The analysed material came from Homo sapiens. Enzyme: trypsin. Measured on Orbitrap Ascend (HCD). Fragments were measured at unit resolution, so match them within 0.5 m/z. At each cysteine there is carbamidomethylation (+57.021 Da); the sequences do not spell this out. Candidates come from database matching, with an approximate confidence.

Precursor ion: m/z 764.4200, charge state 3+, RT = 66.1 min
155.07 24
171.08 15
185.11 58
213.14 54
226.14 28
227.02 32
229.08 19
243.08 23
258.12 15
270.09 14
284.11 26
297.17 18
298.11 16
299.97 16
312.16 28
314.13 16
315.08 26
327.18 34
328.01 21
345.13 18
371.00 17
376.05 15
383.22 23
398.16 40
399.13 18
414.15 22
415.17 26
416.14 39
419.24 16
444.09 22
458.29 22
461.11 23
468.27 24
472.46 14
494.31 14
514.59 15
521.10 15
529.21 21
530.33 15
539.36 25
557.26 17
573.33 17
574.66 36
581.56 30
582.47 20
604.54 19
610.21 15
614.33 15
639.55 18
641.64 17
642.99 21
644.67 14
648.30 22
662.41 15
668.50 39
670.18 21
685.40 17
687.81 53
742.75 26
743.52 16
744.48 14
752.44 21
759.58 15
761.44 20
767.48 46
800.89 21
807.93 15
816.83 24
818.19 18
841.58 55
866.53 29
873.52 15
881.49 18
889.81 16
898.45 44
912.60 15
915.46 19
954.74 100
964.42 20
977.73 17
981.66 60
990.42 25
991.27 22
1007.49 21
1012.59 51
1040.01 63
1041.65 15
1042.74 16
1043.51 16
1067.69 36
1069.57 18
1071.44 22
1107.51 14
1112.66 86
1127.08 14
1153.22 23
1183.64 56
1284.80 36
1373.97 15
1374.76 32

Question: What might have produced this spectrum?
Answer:
  VLVALYEEPEK[Label:13C(6)15N(2)]PNSALDFLK[Label:13C(6)15N(2)], 99%

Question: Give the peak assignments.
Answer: y1 = 155.07; a2 = 185.11; b2 = 213.14; b3 = 312.16; b4 = 383.22; y3 = 415.17; y10(2+) = 574.66; y11(2+) = 639.55; y12(2+) = 687.81; y13(2+) = 752.44; y14(2+) = 816.83; b16(2+) = 881.49; y15(2+) = 898.45; y8 = 915.46; y16(2+) = 954.74; y17(2+) = 990.42; y9 = 1012.59; y18(2+) = 1040.01; y12 = 1374.76

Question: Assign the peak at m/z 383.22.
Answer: Ion: b4. m/z: 383.22. Corresponds to the first 4 residues (VLVA), charge 1+.